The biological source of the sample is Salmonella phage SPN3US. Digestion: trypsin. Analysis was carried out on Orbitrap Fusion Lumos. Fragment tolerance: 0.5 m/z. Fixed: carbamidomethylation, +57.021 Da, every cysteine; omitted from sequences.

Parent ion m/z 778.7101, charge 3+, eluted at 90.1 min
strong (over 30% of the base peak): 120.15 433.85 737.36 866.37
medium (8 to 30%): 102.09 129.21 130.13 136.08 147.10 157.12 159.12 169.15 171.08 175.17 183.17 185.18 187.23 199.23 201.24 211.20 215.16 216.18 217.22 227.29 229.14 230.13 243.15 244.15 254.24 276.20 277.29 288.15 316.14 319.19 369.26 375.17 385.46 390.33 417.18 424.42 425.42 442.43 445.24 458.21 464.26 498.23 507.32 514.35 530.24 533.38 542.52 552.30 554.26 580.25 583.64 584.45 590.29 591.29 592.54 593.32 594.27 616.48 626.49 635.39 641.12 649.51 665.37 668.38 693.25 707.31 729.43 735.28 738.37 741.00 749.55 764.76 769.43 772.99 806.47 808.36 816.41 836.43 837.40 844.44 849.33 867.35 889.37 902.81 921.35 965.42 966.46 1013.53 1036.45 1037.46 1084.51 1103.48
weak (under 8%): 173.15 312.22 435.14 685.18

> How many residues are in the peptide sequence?
19 residues long.

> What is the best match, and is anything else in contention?
- LPTW(+31.99)YIDLSEAFPTNHQNR	very likely

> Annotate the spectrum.
175.17 y1+ +R, 417.18 y3+ +QN, 554.26 y4+ +H, 668.38 y5+ +N, 769.43 y6+ +T, 866.37 y7+ +P, 433.85 y7++, 1013.53 y8+ +F, 1084.51 y9+ +A, 707.31 y12++ +LSE, 764.76 y13++ +D, 902.81 y15++ +YI, 312.22 b3+ +LPT, 530.24 b4+ +W(+31.99), 693.25 b5+ +Y, 921.35 b7+ +ID, 849.33 y7-NH3+, 120.15 immonium F, 136.08 immonium Y, 867.35 y7+ iso1